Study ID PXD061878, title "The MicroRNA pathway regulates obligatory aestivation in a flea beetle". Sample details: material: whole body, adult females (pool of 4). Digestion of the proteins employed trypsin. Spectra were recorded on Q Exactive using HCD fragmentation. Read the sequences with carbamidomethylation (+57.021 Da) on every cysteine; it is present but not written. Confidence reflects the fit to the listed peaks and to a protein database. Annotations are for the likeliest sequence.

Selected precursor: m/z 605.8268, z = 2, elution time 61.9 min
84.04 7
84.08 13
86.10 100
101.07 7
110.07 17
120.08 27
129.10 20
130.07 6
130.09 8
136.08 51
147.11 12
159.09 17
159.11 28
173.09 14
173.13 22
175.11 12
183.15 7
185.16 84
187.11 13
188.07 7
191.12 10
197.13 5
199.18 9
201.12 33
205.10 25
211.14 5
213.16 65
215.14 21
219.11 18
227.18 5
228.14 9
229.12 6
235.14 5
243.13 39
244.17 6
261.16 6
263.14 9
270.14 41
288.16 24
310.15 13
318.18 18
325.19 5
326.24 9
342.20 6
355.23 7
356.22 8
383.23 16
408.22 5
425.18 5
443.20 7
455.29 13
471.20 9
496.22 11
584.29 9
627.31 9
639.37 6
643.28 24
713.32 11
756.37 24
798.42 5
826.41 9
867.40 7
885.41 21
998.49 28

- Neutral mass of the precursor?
  1209.639 Da, which is the difference m/z − 1.00728 multiplied by 2.

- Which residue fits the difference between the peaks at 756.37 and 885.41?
  The observed gap, 129.04, agrees with the residue mass of glutamate (E), 129.04.

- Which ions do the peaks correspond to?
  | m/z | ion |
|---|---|
| 173.09 | y2 +PG |
| 310.15 | y3 +H |
| 425.18 | y4 +D |
| 496.22 | y5 +A |
| 643.28 | y6 +F |
| 756.37 | y7 +I |
| 885.41 | y8 +E |
| 443.20 | y8(2+) |
| 998.49 | y9 +I |
| 213.16 | b2 +LV |
| 326.24 | b3 +I |
| 455.29 | b4 +E |
| 867.40 | y8-H2O |
| 185.16 | a2 |
| 191.12 | internal-FA-CO |
| 215.14 | internal-IE-CO |
| 219.11 | internal-FA |
| 243.13 | internal-IE |
| 261.16 | internal-IF |
| 342.20 | internal-VIE |
| 356.22 | internal-IEI |
| 471.20 | internal-FADH |
| 84.04 | imm. E-H2O |
| 86.10 | imm. L/I |
| 110.07 | imm. H |
| 120.08 | imm. F |

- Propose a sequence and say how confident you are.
  1) LVIEIFADHPG	99%

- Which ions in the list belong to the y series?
  y2, y3, y4, y5, y6, y7, y8 and y9.